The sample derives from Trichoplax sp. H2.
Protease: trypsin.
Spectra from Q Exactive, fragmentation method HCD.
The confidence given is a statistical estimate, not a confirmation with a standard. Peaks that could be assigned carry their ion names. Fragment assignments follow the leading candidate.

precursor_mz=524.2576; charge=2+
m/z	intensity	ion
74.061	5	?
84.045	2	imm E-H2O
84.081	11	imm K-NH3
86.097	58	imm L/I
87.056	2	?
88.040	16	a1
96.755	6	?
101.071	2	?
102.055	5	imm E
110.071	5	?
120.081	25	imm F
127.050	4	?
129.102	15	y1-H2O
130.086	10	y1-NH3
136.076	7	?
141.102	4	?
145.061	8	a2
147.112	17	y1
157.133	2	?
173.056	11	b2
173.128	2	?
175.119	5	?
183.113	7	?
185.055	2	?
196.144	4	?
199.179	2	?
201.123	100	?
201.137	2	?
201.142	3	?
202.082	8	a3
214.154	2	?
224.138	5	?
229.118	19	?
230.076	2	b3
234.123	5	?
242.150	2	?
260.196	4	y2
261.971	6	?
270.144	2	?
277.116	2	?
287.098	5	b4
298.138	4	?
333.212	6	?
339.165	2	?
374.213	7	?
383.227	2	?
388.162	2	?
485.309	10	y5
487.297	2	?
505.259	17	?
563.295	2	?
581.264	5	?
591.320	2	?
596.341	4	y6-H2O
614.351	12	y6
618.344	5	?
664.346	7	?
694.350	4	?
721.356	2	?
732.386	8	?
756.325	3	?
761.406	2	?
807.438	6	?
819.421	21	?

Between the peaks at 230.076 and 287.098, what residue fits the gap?
The gap is 57.022, which matches glycine (G), residue mass 57.021.

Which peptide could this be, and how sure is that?
DGGGFEGPALK, 99%

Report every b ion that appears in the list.
b2, b3 and b4.

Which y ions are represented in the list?
y1, y2, y5 and y6.